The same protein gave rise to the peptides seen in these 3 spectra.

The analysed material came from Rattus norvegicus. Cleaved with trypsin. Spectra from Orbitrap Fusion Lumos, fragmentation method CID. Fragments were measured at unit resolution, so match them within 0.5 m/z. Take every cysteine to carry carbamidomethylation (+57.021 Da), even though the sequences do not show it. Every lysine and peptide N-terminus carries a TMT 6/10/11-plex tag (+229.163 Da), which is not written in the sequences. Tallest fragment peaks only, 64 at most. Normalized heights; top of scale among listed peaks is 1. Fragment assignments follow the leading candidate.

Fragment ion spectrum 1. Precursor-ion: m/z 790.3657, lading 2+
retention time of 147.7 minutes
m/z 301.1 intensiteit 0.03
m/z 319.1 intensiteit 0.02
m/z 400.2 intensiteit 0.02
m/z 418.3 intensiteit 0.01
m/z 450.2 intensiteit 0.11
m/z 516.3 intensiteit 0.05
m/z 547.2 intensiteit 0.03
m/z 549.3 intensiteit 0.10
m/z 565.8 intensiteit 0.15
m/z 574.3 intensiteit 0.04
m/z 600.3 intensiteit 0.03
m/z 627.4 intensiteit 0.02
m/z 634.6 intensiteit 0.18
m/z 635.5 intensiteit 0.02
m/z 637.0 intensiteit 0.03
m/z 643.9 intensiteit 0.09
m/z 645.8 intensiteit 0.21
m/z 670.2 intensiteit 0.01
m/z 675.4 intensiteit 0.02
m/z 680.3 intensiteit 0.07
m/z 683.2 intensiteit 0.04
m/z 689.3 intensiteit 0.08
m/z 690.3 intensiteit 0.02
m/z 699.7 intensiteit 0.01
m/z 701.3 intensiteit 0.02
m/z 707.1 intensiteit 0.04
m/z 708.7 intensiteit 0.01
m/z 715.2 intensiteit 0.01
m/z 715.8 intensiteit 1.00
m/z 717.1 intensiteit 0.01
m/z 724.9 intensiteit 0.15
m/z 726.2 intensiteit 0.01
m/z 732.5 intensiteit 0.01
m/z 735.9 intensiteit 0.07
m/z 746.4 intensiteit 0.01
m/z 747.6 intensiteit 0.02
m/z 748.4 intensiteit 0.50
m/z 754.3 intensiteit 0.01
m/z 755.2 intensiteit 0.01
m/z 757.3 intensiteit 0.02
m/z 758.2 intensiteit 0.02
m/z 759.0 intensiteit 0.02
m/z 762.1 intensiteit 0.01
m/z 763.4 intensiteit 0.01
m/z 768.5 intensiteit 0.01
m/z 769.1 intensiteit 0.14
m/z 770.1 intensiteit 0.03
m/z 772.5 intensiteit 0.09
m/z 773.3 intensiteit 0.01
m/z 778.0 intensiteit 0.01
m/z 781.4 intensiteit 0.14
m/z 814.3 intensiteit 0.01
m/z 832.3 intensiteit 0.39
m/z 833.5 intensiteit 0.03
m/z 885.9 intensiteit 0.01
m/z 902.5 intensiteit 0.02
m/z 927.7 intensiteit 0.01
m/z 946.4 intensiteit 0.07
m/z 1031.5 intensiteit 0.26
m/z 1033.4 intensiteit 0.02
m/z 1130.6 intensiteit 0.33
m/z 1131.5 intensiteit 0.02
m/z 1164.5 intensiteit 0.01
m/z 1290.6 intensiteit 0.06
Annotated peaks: 450.2 (y4); 549.3 (y5); 832.3 (y8); 946.4 (y9); 1033.4 (y10); 547.2 (b3); 748.4 (b5); 1031.5 (b8); 1130.6 (b9); 1290.6 (b10); 781.4 (parent-H2O^2); 833.5 (y8+i); 1131.5 (b9+i)
Sequence: GEMSNPGEVCSAL 0.99

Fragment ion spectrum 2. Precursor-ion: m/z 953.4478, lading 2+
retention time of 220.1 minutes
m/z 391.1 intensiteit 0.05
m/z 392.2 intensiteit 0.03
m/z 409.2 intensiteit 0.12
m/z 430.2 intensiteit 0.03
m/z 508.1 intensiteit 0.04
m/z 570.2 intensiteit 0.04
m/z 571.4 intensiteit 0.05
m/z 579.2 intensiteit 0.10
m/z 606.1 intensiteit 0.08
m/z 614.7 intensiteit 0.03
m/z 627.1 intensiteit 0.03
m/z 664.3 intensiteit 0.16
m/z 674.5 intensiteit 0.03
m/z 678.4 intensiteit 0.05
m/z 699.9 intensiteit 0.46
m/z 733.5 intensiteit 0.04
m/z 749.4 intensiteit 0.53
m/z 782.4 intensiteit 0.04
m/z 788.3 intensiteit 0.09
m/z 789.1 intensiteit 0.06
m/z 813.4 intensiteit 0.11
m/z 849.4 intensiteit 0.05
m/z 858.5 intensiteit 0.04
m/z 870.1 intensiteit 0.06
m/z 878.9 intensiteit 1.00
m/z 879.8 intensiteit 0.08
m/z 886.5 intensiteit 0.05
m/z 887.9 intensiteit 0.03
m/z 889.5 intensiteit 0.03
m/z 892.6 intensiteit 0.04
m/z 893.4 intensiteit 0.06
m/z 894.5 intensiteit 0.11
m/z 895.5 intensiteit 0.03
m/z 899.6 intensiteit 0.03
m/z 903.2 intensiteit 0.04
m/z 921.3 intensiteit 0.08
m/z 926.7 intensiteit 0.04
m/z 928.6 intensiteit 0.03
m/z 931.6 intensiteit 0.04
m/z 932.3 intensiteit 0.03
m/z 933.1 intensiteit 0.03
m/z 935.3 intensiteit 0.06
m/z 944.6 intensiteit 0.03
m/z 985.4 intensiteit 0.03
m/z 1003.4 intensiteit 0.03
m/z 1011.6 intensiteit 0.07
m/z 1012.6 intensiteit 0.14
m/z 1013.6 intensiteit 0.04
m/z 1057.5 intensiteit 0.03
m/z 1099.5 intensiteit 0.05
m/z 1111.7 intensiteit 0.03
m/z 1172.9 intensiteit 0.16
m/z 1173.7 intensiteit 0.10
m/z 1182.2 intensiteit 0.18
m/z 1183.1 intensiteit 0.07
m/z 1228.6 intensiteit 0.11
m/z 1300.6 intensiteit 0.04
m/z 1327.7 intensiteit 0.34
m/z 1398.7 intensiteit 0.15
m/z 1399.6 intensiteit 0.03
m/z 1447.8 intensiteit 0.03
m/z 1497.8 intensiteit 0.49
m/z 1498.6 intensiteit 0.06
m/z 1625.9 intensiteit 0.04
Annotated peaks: 409.2 (y3); 508.1 (y4); 579.2 (y5); 678.4 (y6); 894.5 (y8); 1057.5 (y9); 1300.6 (y11); 849.4 (b5); 1012.6 (b6); 1099.5 (b7); 1228.6 (b8); 1327.7 (b9); 1398.7 (b10); 1497.8 (b11); 1625.9 (b12); 391.1 (y3-H2O); 944.6 (parent-H2O^2); 895.5 (y8+i); 1013.6 (b6+i)
Sequence: NYVDQYSEVAVQMM 0.99

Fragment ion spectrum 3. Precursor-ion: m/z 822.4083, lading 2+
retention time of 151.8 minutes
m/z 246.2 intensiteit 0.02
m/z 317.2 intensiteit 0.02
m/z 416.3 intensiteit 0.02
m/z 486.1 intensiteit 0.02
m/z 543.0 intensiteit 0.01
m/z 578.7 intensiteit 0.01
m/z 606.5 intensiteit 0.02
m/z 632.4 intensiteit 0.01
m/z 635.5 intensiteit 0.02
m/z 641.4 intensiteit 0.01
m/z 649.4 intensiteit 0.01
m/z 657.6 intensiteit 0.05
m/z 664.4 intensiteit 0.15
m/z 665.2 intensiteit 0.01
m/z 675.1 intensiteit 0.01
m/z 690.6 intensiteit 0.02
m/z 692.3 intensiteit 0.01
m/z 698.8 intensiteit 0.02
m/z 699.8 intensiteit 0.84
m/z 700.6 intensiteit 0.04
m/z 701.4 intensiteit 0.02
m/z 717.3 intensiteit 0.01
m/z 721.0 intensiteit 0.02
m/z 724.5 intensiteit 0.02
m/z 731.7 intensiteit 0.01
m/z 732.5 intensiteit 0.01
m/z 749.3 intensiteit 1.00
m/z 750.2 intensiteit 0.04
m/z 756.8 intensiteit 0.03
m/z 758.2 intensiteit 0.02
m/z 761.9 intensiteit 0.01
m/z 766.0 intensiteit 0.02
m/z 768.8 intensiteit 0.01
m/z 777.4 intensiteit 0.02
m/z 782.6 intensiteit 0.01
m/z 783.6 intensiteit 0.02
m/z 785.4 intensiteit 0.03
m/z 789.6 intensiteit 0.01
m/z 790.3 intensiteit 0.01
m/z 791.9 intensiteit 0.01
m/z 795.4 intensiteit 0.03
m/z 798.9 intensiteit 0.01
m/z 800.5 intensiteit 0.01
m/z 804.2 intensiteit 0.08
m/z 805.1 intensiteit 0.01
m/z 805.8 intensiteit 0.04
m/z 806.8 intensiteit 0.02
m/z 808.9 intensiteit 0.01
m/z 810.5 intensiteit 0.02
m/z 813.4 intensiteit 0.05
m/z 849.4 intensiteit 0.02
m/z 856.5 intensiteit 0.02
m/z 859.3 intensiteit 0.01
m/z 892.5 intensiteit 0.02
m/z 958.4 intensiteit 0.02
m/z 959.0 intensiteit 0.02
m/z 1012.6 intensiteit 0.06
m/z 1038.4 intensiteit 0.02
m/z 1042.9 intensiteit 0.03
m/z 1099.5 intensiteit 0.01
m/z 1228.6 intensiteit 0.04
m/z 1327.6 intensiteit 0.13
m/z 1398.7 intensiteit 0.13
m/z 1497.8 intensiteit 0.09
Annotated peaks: 795.4 (y7); 1038.4 (y9); 849.4 (b5); 1012.6 (b6); 1228.6 (b8); 1327.6 (b9); 1398.7 (b10); 1497.8 (b11); 813.4 (parent-H2O^2)
Sequence: NYVDQYSEVAVQ 0.99

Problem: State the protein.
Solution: Prosaposin (Psap, P10960).

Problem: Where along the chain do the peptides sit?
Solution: GEMSNPGEVCSAL (123-135), NYVDQYSEVAVQ (242-253), NYVDQYSEVAVQMM (242-255).

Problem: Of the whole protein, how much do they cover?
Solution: Coverage by residue: 27 of 554 (5%).